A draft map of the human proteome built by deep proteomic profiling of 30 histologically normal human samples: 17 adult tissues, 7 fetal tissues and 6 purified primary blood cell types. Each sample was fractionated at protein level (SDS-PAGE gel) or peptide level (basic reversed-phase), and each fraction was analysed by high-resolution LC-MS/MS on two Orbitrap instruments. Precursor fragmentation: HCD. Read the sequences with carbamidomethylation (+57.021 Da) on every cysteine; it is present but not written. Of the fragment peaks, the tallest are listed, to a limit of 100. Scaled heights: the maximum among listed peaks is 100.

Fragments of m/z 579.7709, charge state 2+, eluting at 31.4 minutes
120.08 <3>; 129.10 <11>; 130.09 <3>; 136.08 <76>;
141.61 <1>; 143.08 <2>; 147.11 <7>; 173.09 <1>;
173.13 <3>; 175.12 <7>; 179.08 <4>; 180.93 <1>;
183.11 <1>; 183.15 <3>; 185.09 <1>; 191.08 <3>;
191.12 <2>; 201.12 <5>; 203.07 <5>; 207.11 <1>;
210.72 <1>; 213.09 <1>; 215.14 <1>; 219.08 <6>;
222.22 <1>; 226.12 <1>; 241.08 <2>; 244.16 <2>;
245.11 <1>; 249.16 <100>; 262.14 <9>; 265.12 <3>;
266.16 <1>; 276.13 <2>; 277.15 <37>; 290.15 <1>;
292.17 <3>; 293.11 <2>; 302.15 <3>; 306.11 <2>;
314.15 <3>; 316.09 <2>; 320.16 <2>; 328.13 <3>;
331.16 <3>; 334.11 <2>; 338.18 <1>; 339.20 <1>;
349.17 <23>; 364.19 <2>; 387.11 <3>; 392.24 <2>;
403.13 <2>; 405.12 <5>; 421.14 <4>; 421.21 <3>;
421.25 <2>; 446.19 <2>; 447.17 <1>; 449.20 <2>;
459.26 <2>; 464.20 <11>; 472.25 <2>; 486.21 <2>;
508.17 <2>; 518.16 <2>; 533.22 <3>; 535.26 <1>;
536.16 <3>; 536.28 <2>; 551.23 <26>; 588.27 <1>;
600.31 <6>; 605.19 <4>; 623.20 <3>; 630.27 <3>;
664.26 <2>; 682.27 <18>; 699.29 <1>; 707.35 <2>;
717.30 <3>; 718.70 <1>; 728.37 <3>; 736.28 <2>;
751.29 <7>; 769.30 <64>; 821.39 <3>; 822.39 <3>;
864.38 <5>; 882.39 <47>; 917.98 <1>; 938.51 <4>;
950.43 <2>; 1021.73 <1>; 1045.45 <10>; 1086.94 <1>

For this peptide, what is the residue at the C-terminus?
Residue: lysine (K).

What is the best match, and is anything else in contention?
LYISMSDSDK
Estimated confidence: 99%

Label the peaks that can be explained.
y1-H2O 129.10; y1-NH3 130.09; imm Y 136.08; y1 147.11; internal IS-CO 173.13; internal IS-H2O 183.11; internal SM-CO 191.08; internal IS 201.12; internal SD 203.07; internal SM 219.08; y2-NH3 245.11; a2 249.16; y2 262.14; b2 277.15; internal SMS 306.11; internal MSD-H2O 316.09; y3-H2O 331.16; internal MSD 334.11; y3 349.17; internal YIS 364.19; internal SDSD 405.12; internal SMSD 421.14; y4-H2O 446.19; y4-NH3 447.17; b4-H2O 459.26; y4 464.20; y5-H2O 533.22; y5 551.23; y6-H2O 664.26; y6 682.27; y7-H2O 751.29; y7 769.30; y8-H2O 864.38; y8 882.39; y9 1045.45

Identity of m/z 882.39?
Assignment for m/z 882.39: y8, i.e. the last 8 residues (ISMSDSDK), charge 1+.